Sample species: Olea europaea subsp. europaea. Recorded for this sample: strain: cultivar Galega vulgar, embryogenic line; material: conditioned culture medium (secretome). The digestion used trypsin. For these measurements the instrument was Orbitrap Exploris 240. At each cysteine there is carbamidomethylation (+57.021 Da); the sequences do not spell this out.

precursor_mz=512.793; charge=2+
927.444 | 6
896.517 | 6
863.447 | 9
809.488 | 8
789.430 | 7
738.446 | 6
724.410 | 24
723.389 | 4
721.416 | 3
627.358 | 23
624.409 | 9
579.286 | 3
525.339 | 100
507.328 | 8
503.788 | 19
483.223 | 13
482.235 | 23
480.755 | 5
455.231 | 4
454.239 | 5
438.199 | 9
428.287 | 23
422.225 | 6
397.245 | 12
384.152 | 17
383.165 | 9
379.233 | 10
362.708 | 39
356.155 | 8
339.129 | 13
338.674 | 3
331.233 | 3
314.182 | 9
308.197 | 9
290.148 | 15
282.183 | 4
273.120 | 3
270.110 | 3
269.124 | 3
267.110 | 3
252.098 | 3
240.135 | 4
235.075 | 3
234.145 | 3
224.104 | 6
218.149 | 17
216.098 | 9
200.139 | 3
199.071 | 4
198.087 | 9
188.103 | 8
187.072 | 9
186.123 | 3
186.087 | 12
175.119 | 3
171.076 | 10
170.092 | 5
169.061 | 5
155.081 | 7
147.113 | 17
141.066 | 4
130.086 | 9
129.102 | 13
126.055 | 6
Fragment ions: y5 = 525.339 | b5-H2O = 482.235 | y4 = 428.287 | precursor-H2O^2+ = 503.788 | b4-NH3 = 384.152 | y1 = 147.113 | y2 = 218.149 | y1-H2O = 129.102 | b5-NH3 = 483.223 | int(AN) = 186.087 | int(PPLA) = 379.233 | y1-NH3 = 130.086 | int(PPL) = 308.197 | b2 = 216.098 | b2-H2O = 198.087 | b4-H2O = 383.165 | y6 = 624.409 | y8 = 809.488 | a2 = 188.103 | b8-H2O = 789.430 | y9 = 896.517 | y7 = 738.446 | b2-NH3 = 199.071 | int(PLA) = 282.183 | b6-H2O = 579.286 | b3-NH3 = 270.110 | y7-NH3 = 721.416 | y3 = 331.233 | int(SAN) = 273.120 | y2-H2O = 200.139 | b3-H2O = 269.124
Suggested sequence: QSANVPPLAK
Est. probability: 0.99
Not ruled out: none found
Modifications: none
Calculated mass: 1023.5713 Da
Share of listed intensity explained: 58%
Precursor neutral mass: 1023.571 Da
Order taken from the database: none